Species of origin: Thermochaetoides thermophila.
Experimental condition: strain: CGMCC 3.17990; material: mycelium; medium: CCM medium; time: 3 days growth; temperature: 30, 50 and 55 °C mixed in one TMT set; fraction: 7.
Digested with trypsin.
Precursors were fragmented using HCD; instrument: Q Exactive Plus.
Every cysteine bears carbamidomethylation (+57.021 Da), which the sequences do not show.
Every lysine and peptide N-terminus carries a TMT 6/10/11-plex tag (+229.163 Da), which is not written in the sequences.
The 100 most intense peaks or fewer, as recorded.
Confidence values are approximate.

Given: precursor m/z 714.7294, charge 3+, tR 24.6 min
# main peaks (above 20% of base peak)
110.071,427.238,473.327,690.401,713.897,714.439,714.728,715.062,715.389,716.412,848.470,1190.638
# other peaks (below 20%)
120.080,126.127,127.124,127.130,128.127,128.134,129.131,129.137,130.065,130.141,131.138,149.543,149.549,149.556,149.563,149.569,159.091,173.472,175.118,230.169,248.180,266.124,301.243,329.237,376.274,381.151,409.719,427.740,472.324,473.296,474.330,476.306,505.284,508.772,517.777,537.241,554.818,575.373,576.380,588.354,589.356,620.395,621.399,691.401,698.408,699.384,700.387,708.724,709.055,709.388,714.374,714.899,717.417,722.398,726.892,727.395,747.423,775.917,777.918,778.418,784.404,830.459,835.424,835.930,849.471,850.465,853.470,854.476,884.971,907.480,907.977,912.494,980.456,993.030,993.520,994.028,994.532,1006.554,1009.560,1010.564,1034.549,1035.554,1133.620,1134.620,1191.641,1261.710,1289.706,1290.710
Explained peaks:
110.071	imm(H)
120.080	imm(F)
126.127	reporter ion
127.124	reporter ion
127.130	reporter ion
128.127	reporter ion
128.134	reporter ion
129.131	reporter ion
129.137	reporter ion
130.141	reporter ion
131.138	reporter ion
159.091	imm(W)
230.169	intact tag
266.124	HQ internal
301.243	a1
329.237	b1
376.274	y1
381.151	HQD internal
427.238	y5 2+
427.740	y5 2+ M+1
473.327	y2
474.330	y2 M+1
476.306	b2
505.284	y7 2+
554.818	y8 2+
575.373	b3
576.380	b3 M+1
588.354	y3
589.356	y3 M+1
690.401	b4
691.401	b4 M+1
698.408	y4-H2O
699.384	y4-NH3
700.387	y4-NH3 M+1
708.724	p-H2O 3+
709.055	p-NH3 3+
709.388	p-NH3 3+ M+1
714.728	p 3+
715.062	p 3+ M+1
716.412	y4
717.417	y4 M+1
726.892	y11 2+
727.395	y11 2+ M+1
747.423	b5
777.918	b12 2+
778.418	b12 2+ M+1
784.404	y12 2+
830.459	b6-H2O
835.424	b13 2+
835.930	b13 2+ M+1
848.470	b6
849.471	b6 M+1
853.470	y5
854.476	y5 M+1
907.480	y14 2+
907.977	y14 2+ M+1
1006.554	a7
1009.560	y7
1010.564	y7 M+1
1034.549	b7
1035.554	b7 M+1
1133.620	b8
1134.620	b8 M+1
1190.638	b9
1191.641	b9 M+1
1261.710	a10
1289.706	b10
1290.710	b10 M+1
Putative peptide: VFVN(deam)GTWVGVHQDPK
Est. probability: 0.99
Mods: deamidation on N4
Theoretical neutral mass: 2141.1675 Da
Error: -0.5 ppm
Bonds covered: 14 of 14
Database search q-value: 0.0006
Protein's organism: Chaetomium thermophilum
Order not shown by the fragments: none